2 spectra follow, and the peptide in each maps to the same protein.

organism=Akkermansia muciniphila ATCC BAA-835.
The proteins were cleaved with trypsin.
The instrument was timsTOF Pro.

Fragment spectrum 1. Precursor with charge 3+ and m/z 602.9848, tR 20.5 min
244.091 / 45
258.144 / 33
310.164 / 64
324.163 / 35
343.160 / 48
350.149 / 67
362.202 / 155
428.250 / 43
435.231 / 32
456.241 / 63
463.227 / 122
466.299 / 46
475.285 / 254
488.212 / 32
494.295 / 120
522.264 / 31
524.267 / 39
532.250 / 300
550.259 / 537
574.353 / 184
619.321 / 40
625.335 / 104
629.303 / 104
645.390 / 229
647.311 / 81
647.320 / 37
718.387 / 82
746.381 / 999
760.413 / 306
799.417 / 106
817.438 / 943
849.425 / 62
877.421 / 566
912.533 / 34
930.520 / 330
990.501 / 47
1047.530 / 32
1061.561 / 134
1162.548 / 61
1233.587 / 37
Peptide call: DHPISPVMLGDAVLSQK [0.99]
Annotated peaks: b7 746.381, y8 817.438, b8 877.421, b5 550.259, y9 930.520, y7 760.413, b5-H2O 532.250, y4 475.285, y6 645.390, y5 574.353, y3 362.202, y10 1061.561, b4 463.227, internal-PISPV 494.295, internal-PISPVM 625.335, b6-H2O 629.303, a7 718.387, b6 647.311, a8 849.425, b11 1162.548, internal-GDAV 343.160, b9 990.501, internal-GDA 244.091, internal-VLSQ 428.250, a6 619.321, b10++ 524.267, b12 1233.587, b6++ 324.163, y2-NH3 258.144, b10 1047.530, a4 435.231, a5 522.264

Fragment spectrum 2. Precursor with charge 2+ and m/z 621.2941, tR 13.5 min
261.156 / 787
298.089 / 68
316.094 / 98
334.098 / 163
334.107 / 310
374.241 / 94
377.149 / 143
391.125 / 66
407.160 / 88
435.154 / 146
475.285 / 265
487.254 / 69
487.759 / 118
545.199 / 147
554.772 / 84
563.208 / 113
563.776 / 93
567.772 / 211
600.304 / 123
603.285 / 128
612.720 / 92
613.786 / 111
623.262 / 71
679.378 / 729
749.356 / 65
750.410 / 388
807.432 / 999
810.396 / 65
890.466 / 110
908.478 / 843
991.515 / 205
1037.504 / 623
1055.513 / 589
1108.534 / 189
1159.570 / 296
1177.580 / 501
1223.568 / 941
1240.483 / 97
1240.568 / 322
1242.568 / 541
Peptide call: DAM[+15.9949]TGAGFTIGGK [0.99]
Annotated peaks: y9 807.432, y10 908.478, y3 261.156, y7 679.378, y11-H2O 1037.504, y11 1055.513, y8 750.410, b3 334.107, y5 475.285, y11-CH4SO 991.515, y12-H2O 1108.534, b6-H2O 545.199, b4 435.154, internal-AM[+15.9949]TG 377.149, b6 563.208, y10-H2O 890.466, b3-H2O 316.094, y4 374.241, y12++ 563.776, a4 407.160, y12-H2O++ 554.772

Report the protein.
2-amino-3-ketobutyrate coenzyme A ligase (kbl, B2ULD3).

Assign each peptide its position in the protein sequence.
DAMTGAGFTIGGK (312-324), DHPISPVMLGDAVLSQK (325-341).

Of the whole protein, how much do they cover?
The sequence coverage is 30 of 399 residues, equal to 8%.